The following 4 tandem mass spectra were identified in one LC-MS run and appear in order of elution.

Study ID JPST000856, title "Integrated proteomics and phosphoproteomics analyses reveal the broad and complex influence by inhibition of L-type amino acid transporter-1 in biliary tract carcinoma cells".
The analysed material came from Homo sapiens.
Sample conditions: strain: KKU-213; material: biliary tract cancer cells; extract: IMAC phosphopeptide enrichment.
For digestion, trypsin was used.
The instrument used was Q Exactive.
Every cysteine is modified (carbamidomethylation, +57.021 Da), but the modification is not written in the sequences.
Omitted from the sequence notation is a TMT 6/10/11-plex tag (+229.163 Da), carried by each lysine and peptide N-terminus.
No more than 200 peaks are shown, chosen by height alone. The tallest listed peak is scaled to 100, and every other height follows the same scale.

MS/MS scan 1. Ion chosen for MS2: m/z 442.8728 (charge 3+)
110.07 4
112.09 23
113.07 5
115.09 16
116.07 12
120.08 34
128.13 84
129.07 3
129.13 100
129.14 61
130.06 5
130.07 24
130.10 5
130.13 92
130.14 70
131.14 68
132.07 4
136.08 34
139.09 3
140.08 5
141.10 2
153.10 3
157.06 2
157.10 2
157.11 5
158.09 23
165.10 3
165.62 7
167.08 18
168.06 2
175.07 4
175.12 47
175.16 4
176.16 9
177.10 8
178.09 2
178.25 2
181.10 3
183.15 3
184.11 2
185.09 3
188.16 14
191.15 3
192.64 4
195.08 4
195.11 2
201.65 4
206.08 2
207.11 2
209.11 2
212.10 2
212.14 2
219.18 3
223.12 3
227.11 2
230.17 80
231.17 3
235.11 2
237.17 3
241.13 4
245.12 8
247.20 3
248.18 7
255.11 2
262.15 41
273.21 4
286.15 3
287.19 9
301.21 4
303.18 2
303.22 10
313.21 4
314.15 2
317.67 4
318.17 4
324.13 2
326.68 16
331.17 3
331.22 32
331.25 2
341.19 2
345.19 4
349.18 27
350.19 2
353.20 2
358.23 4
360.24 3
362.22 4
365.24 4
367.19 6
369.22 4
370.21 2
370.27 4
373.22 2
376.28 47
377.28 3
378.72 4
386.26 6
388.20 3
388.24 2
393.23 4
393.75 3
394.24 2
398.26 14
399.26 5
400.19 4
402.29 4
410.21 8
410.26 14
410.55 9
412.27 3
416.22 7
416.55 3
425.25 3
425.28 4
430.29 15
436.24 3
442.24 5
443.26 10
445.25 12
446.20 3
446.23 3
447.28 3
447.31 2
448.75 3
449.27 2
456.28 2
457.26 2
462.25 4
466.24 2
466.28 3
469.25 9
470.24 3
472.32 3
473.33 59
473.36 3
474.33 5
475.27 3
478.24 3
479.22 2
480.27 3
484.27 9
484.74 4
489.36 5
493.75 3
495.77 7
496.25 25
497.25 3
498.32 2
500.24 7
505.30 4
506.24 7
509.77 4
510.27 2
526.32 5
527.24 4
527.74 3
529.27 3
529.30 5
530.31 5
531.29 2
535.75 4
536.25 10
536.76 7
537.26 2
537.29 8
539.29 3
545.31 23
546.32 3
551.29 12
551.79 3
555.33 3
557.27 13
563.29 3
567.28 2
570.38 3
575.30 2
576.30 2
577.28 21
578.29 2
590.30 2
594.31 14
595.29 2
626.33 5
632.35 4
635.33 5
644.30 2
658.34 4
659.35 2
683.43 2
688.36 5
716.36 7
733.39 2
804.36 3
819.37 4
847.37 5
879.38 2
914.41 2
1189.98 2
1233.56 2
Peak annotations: 112.09 (Imm-R-17), 120.08 (Imm-F), 128.13 (tag reporter), 129.13 (tag reporter), 129.14 (tag reporter), 130.13 (tag reporter), 130.14 (tag reporter), 131.14 (tag reporter), 136.08 (Imm-Y), 157.11 (y1-18), 158.09 (y1-17), 175.12 (y1), 230.17 (tag ion), 231.17 (tag ion 13C), 245.12 (y2-17), 262.15 (y2), 317.67 (y5-18^2), 318.17 (y5-17^2), 326.68 (y5^2), 331.17 (y3-18), 349.18 (y3), 350.19 (y3 13C), 365.24 (a1), 367.19 (b4-98^2), 393.23 (b1), 410.21 (prec-98^3), 410.55 (prec-98^3 13C), 462.25 (b2-98), 478.24 (y4-18), 479.22 (y4-17), 496.25 (y4), 497.25 (y4 13C), 506.24 (internal-DRFS), 577.28 (b3-98), 578.29 (b3-98 13C), 635.33 (y5-17)
Proposed sequence: YS(ph)DRFSSR
Confidence in the match: 0.99

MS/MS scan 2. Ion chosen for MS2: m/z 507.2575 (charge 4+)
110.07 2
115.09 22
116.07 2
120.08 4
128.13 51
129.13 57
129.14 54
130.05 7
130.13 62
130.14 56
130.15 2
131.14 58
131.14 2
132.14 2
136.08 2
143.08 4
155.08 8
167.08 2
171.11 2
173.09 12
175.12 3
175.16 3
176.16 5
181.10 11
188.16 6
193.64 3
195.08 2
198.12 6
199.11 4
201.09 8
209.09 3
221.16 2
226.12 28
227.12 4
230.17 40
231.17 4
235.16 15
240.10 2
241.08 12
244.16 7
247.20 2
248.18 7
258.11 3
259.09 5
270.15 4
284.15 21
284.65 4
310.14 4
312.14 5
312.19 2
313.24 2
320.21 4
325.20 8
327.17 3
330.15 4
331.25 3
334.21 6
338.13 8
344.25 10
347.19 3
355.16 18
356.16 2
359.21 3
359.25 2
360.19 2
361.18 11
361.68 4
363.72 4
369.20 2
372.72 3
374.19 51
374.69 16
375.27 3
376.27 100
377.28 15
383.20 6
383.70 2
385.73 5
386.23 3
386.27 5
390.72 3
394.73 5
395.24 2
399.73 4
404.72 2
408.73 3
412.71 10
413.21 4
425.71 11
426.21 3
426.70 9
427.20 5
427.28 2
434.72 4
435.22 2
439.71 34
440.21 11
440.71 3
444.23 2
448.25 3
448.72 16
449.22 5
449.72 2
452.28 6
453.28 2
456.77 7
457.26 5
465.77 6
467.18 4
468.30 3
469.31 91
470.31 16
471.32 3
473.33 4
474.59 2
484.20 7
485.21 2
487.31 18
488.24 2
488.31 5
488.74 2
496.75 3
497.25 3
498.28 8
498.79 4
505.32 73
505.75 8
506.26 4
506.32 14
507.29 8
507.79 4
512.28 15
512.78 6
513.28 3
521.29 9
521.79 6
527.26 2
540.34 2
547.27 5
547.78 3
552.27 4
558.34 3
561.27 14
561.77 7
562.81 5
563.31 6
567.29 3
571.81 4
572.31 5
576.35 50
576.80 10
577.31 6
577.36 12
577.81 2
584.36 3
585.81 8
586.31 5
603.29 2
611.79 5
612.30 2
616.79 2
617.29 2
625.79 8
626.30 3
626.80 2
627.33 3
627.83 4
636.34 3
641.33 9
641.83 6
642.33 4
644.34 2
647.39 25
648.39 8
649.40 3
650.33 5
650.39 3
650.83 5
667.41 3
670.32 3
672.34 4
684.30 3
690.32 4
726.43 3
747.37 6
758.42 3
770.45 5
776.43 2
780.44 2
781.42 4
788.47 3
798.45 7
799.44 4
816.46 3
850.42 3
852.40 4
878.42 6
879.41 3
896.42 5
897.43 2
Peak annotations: 115.09 (internal-AA-28), 128.13 (tag reporter), 129.13 (tag reporter), 129.14 (tag reporter), 130.13 (tag reporter), 130.14 (tag reporter), 130.15 (tag reporter), 131.14 (tag reporter), 131.14 (tag reporter), 132.14 (tag reporter 13C), 143.08 (internal-AA), 171.11 (internal-PT-28), 173.09 (internal-EA-28), 181.10 (internal-PT-18), 193.64 (b1^2), 198.12 (internal-PQ-28), 199.11 (internal-PT), 201.09 (internal-EA), 226.12 (internal-PQ), 227.12 (internal-PQ 13C), 230.17 (tag ion), 231.17 (tag ion 13C), 235.16 (b2-98^2), 240.10 (internal-QE-18), 241.08 (internal-EE-18), 244.16 (y2-18^2), 258.11 (internal-QE), 259.09 (internal-EE), 284.15 (b2^2), 284.65 (b2^2 13C), 312.14 (internal-PTM-18), 330.15 (internal-PTM), 334.21 (b4-98^2), 355.16 (internal-PQE), 356.16 (internal-PQE 13C), 359.25 (y1-17), 374.19 (b4-18^2), 374.69 (b4-18^2 13C), 376.27 (y1), 377.28 (y1 13C), 383.20 (b4^2), 383.70 (b4^2 13C), 386.27 (b1), 399.73 (b5-98^2), 427.20 (internal-PTMP), 439.71 (b5-18^2), 440.21 (b5-18^2 13C), 440.71 (b5-18^2 13C2), 448.25 (b6-98^2), 448.72 (b5^2), 449.22 (b5^2 13C), 449.72 (b5^2 13C2), 469.31 (b2-98), 470.31 (b2-98 13C), 471.32 (b2-98 13C2), 484.20 (internal-PQEE), 485.21 (internal-PQEE 13C), 487.31 (y2-18), 488.24 (b6-18^2), 488.31 (y2-18 13C), 488.74 (b6-18^2 13C), 505.32 (y2), 506.32 (y2 13C), 512.28 (b7-98^2), 512.78 (b7-98^2 13C), 513.28 (b7-98^2 13C2), 552.27 (b7-18^2), 558.34 (y3-18), 561.27 (b7^2), 561.77 (b7^2 13C), 567.29 (b2), 576.35 (y3), 576.80 (b8-98^2), 577.31 (b8-98^2 13C), 577.36 (y3 13C), 577.81 (b8-98^2 13C2), 616.79 (b8-18^2), 617.29 (b8-18^2 13C), 625.79 (b8^2), 626.30 (b8^2 13C), 626.80 (b8^2 13C2), 636.34 (a3), 641.33 (b9-98^2), 641.83 (b9-98^2 13C), 642.33 (b9-98^2 13C2), 647.39 (y4), 648.39 (y4 13C), 649.40 (y4 13C2), 667.41 (b4-98), 684.30 (internal-PTMPQE), 690.32 (b9^2), 747.37 (b4-18), 758.42 (y5-18), 776.43 (y5), 798.45 (b5-98), 878.42 (b5-18), 879.41 (b5-18 13C), 896.42 (b5), 897.43 (b5 13C)
Proposed sequence: RT(ph)PTMPQEEAAEK
Confidence in the match: 0.99

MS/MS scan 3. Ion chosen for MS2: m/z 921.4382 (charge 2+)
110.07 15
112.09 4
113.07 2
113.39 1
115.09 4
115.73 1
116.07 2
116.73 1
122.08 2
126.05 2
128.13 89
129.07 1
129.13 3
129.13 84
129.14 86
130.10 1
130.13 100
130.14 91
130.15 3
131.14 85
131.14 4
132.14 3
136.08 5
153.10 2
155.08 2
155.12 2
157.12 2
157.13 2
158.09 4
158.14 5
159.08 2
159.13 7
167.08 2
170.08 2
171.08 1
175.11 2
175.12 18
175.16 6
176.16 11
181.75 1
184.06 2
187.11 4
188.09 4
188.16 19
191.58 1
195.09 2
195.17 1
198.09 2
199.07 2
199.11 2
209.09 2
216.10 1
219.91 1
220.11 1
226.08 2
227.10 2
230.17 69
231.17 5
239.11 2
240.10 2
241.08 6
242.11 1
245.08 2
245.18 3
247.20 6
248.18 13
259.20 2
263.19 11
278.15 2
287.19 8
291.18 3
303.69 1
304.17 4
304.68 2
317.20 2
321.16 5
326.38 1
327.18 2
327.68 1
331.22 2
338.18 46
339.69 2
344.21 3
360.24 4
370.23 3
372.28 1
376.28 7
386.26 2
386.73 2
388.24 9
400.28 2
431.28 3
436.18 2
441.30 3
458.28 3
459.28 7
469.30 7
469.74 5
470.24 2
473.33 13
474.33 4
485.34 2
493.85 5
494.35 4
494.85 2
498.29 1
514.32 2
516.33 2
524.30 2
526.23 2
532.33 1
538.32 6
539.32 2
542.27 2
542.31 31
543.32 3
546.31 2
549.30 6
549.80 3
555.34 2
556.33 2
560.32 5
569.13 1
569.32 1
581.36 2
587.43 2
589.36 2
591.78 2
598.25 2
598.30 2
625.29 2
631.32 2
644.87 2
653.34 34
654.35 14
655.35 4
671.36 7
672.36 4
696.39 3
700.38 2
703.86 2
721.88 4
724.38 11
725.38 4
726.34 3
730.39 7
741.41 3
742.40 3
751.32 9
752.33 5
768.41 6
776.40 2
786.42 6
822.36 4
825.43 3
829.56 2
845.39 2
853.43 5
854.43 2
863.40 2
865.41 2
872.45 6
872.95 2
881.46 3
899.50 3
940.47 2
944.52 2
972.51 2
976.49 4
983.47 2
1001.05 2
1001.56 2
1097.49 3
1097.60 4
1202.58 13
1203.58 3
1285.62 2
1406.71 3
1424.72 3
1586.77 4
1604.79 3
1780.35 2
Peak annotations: 110.07 (Imm-H), 112.09 (Imm-R-17), 128.13 (tag reporter), 129.13 (tag reporter), 129.13 (tag reporter), 129.14 (tag reporter), 130.13 (tag reporter), 130.14 (tag reporter), 130.15 (tag reporter), 131.14 (tag reporter), 131.14 (tag reporter), 132.14 (tag reporter 13C), 136.08 (Imm-Y), 158.09 (y1-17), 175.12 (y1), 230.17 (tag ion), 231.17 (tag ion 13C), 259.20 (a1), 287.19 (b1), 321.16 (y2-17), 338.18 (y2), 360.24 (a2), 370.23 (b2-18), 388.24 (b2), 431.28 (a3), 436.18 (y3-17), 459.28 (b3), 542.31 (b4-98), 543.32 (b4-98 13C), 625.29 (y5), 703.86 (b12-98^2), 726.34 (y6), 768.41 (b6-98), 845.39 (y7-18), 863.40 (y7), 872.45 (prec-98^2), 872.95 (prec-98^2 13C), 976.49 (y8), 1202.58 (y10), 1203.58 (y10 13C), 1285.62 (y11-98), 1406.71 (b12-98)
Proposed sequence: GTAT(ph)PELHTATDYR
Confidence in the match: 0.99

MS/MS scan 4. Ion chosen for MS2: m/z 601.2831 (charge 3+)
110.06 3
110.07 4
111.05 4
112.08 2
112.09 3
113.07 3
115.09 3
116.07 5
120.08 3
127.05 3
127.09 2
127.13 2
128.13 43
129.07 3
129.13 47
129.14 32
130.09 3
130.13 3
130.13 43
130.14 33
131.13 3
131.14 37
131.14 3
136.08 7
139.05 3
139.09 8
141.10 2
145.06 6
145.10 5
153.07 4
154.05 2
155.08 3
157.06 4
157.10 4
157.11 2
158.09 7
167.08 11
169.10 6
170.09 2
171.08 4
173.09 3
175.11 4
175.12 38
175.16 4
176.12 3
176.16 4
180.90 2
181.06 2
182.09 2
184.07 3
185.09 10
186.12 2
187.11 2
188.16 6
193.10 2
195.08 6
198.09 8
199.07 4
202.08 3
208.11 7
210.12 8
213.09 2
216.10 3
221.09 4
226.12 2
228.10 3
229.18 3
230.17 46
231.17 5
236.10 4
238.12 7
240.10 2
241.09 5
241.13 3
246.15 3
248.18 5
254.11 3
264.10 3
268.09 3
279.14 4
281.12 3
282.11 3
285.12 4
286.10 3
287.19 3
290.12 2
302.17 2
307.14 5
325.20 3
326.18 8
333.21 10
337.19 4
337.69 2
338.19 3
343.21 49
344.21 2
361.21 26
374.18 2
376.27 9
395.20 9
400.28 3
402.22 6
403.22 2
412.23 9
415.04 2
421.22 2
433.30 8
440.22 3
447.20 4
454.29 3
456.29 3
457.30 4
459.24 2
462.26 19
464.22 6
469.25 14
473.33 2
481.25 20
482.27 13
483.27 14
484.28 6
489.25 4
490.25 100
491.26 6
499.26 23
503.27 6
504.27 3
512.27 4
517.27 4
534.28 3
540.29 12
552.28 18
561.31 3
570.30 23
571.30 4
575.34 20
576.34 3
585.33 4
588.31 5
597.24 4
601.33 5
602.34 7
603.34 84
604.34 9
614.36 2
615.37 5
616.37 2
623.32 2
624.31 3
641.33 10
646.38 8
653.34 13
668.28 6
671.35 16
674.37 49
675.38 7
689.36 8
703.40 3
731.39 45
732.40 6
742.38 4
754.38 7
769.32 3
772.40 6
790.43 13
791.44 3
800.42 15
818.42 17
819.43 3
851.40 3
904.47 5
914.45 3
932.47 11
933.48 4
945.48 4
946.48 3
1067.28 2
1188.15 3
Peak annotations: 112.09 (Imm-R-17), 127.05 (internal-GS-18), 127.13 (tag reporter), 128.13 (tag reporter), 129.07 (internal-AG), 129.13 (tag reporter), 129.14 (tag reporter), 130.13 (tag reporter), 130.13 (tag reporter), 130.14 (tag reporter), 131.13 (tag reporter), 131.14 (tag reporter), 131.14 (tag reporter), 141.10 (internal-PA-28), 145.06 (internal-GS), 145.10 (internal-TA-28), 155.08 (internal-TA-18), 157.11 (y1-18), 158.09 (y1-17), 169.10 (internal-PA), 173.09 (internal-TA), 175.12 (y1), 176.12 (y1 13C), 184.07 (internal-SN-18), 198.09 (internal-NT-18), 202.08 (internal-SN), 216.10 (internal-NT), 230.17 (tag ion), 231.17 (tag ion 13C), 246.15 (y2), 290.12 (y5-18^2), 325.20 (y3-18), 326.18 (y3-17), 333.21 (a1), 343.21 (y3), 344.21 (y3 13C), 361.21 (b1), 412.23 (y4-98), 462.26 (a2), 490.25 (b2), 491.26 (b2 13C), 499.26 (y5-98), 570.30 (y6-98), 571.30 (y6-98 13C), 575.34 (a3), 576.34 (a3 13C), 585.33 (b3-18), 597.24 (y5), 603.34 (b3), 604.34 (b3 13C), 646.38 (a4), 668.28 (y6), 671.35 (y7-98), 674.37 (b4), 675.38 (b4 13C), 703.40 (a5), 731.39 (b5), 732.40 (b5 13C), 769.32 (y7), 772.40 (y8-98), 790.43 (a6), 800.42 (b6-18), 818.42 (b6), 819.43 (b6 13C), 904.47 (a7), 914.45 (b7-18), 932.47 (b7), 933.48 (b7 13C)
Proposed sequence: MELAGSNTTASS(ph)PAR
Confidence in the match: 0.95